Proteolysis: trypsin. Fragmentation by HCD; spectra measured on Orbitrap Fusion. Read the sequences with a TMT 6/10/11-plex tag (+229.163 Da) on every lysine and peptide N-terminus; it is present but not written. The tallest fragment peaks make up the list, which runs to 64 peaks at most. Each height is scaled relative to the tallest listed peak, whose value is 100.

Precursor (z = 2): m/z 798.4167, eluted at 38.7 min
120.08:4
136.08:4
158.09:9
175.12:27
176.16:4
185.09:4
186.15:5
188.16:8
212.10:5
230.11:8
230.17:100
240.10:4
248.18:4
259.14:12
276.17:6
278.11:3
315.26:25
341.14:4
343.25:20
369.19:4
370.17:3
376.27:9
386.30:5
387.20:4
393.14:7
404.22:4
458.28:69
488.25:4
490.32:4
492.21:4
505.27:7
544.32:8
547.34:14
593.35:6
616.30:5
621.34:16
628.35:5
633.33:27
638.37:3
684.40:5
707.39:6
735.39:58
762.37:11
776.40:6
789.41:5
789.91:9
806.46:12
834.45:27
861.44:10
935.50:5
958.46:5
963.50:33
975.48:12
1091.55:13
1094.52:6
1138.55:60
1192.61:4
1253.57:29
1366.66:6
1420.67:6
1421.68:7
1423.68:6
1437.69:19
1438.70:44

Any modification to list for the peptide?
No modification to report.

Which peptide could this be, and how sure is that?
IDYNVEQTQTR [99%]

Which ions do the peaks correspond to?
136.08 = imm(Y), 158.09 = y1-NH3, 175.12 = y1, 212.10 = int(QT-H2O), 230.11 = int(QT), 230.17 = whole tag, 259.14 = y2-NH3, 276.17 = y2, 278.11 = int(YN), 315.26 = a1, 343.25 = b1, 387.20 = y3-NH3, 393.14 = int(DYN), 404.22 = y3, 458.28 = b2, 488.25 = y8++, 492.21 = int(DYNV), 505.27 = y4, 593.35 = a3, 616.30 = y5-NH3, 621.34 = b3, 633.33 = y5, 707.39 = a4, 735.39 = b4, 762.37 = y6, 789.41 = precursor-H2O++, 789.91 = precursor-NH3++, 806.46 = a5, 834.45 = b5, 861.44 = y7, 935.50 = a6, 958.46 = y8-NH3, 963.50 = b6, 975.48 = y8, 1091.55 = b7, 1138.55 = y9, 1192.61 = b8, 1253.57 = y10

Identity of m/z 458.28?
m/z 458.28 is b2: the first 2 residues (ID), charge 1+.